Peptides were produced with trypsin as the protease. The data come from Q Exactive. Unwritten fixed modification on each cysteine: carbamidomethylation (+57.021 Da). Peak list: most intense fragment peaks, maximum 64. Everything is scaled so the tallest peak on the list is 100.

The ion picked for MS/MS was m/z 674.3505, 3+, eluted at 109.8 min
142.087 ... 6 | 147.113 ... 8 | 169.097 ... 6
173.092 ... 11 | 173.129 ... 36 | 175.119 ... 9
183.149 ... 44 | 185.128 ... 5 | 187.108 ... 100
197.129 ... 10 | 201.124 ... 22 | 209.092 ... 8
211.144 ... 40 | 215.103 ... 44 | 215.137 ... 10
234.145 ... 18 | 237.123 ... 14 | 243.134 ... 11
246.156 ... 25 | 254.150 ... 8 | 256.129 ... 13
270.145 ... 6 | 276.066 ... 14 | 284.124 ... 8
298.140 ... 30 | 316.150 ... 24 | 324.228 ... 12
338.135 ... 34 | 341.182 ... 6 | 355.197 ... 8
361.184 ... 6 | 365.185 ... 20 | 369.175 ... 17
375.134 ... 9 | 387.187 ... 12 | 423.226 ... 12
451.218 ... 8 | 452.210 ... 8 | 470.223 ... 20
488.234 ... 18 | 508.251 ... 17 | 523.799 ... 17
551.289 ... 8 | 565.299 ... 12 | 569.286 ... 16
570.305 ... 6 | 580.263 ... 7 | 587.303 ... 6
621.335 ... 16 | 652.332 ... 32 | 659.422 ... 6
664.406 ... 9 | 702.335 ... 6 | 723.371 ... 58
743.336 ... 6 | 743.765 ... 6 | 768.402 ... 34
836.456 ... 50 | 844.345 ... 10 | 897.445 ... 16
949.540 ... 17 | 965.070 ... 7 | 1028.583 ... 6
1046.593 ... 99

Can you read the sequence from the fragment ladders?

For the precursor at m/z 674.3505 in charge state 3+, the neutral mass is 2020.030 Da.

y series, read from the C-terminus, starting from water plus a proton (19.018):
y1 147.113: +128.095 = K
y2 234.145: +87.032 = S
y3 365.185: +131.040 = M
y5 565.299: +200.114 = possibly L/I + S, or T + V (order not shown)
y6 652.332: +87.033 = S
y7 723.371: +71.039 = A
y8 836.456: +113.085 = L/I
y9 949.540: +113.084 = L/I
y10 1046.593: +97.053 = P
Delta mass, final y ion to intact peptide (MH+): 974.44 = an unassigned stretch

Starting from a proton (1.007), the b series reads from the N-terminus:
b2 215.103: +214.096 = possibly D + V (order not shown)
b3 316.150: +101.047 = T
b4 387.187: +71.037 = A
b5 488.234: +101.047 = T
b6 587.303: +99.069 = V
b7 702.335: +115.032 = D

Joining the ladders at b 702.335 and y 1046.593: 273.12 = possibly C(+57.02) + L/I, or S + W (order not shown)

Putting the steps together: {214.096}TATVD{273.12}PLLAS{200.114}MSK. This is not a full sequence. Any L could be I.

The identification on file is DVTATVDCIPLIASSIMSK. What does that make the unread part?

Gap 214.096 -> DV (214.095)
Gap 273.12 -> C(+57.02)I (273.115)
Gap 200.114 -> SI (200.116)
Total: 2020.022 Da calculated, 2020.030 Da from the precursor.

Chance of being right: 99%
Fragment ions: 147.113 [y1], 173.092 [internal-TA], 173.129 [internal-VT-CO], 183.149 [internal-IP-CO], 185.128 [internal-IA], 187.108 [a2], 201.124 [internal-VT], 211.144 [internal-IP], 215.103 [b2], 234.145 [y2], 276.066 [internal-DC], 298.140 [b3-H2O], 316.150 [b3], 324.228 [internal-IPL], 365.185 [y3], 369.175 [b4-H2O], 375.134 [internal-VDC], 387.187 [b4], 470.223 [b5-H2O], 488.234 [b5], 523.799 [y10²⁺], 565.299 [y5], 587.303 [b6], 652.332 [y6], 702.335 [b7], 723.371 [y7], 836.456 [y8], 844.345 [b8-H2O], 949.540 [y9], 1028.583 [y10-H2O], 1046.593 [y10]